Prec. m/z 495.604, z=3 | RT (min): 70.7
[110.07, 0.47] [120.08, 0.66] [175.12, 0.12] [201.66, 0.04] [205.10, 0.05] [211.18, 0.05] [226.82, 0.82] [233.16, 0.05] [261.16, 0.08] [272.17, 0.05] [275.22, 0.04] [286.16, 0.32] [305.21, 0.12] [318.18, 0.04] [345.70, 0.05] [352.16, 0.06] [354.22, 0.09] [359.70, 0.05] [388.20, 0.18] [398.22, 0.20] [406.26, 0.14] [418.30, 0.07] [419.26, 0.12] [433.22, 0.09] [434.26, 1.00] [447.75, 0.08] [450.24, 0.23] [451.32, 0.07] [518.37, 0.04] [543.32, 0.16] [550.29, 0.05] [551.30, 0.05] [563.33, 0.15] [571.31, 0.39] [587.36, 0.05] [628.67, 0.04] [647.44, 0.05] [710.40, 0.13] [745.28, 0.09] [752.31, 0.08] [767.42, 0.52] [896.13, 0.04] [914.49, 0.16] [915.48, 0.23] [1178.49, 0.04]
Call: (tmtpro)-EHFGFIFQR (confidence 99%)
Formula: C65[13C]7H102N16[15N]2O16; Theoretical neutral mass: 1483.7897 Da; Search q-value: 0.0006; Precursor neutral mass: 1483.790 Da
Peak labels:
110.07 → imm(H)
120.08 → imm(F)
175.12 → y1
205.10 → internal FG
233.16 → internal FI-CO
261.16 → internal FI
286.16 → b2++
305.21 → whole tag
318.18 → internal GFI
352.16 → internal FGF
359.70 → b3++
388.20 → b4++
406.26 → a1
433.22 → y3-NH3
434.26 → b1
450.24 → y3
543.32 → a2
563.33 → y4
571.31 → b2
710.40 → y5
767.42 → y6
914.49 → y7

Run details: Proteolysis: trypsin. For these measurements the instrument was Orbitrap Fusion Lumos.